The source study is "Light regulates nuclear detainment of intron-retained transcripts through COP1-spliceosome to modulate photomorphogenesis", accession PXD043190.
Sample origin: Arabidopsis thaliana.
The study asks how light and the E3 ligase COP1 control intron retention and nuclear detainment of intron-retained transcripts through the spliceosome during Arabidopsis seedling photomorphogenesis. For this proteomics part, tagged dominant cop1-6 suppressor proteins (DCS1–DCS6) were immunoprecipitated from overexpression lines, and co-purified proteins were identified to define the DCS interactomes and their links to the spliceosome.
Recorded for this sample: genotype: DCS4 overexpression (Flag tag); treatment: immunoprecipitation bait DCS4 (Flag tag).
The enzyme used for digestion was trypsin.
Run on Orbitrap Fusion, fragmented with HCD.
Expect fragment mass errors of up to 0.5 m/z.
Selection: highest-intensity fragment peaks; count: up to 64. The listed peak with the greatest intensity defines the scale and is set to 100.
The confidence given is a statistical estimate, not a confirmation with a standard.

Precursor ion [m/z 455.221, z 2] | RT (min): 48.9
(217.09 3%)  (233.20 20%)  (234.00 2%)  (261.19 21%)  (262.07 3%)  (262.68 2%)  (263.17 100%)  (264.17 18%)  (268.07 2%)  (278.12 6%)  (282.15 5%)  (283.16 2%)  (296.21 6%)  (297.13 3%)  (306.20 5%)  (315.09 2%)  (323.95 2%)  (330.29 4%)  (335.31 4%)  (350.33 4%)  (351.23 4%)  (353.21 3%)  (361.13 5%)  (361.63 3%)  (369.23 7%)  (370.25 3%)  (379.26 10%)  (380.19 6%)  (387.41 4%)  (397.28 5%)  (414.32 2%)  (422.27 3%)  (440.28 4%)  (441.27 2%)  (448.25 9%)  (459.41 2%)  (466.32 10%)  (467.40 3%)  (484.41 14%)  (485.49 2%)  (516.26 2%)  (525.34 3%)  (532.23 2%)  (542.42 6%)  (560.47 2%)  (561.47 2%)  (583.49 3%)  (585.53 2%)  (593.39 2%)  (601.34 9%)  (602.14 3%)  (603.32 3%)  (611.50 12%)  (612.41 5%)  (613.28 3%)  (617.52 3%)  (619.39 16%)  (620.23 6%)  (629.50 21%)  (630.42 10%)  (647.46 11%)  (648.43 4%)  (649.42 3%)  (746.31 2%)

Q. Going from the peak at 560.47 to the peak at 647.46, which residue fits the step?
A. The spacing of 86.99 matches serine (S), whose residue mass is 87.03.

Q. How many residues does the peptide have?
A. The peptide has 8 residues.

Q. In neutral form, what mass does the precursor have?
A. 908.427 Da. Working: subtract the proton mass 1.00728 from the m/z, then multiply by 2.

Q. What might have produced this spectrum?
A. YPPTTSPF (confidence 95%)

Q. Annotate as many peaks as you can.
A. y2 263.17 | y3 350.33 | b2 261.19 | b4 459.41 | b5 560.47 | b6 647.46 | b6-H2O 629.50 | a2 233.20 | a3 330.29 | a6 619.39 | b6-H2O iso1 630.42 | b6 iso1 648.43

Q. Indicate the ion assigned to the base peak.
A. At m/z 263.17: y2, corresponding to the last 2 residues (PF), charge 1+.

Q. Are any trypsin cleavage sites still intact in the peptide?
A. None were missed.

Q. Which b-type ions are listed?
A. b2, b4, b5 and b6.

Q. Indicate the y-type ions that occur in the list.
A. y2 and y3.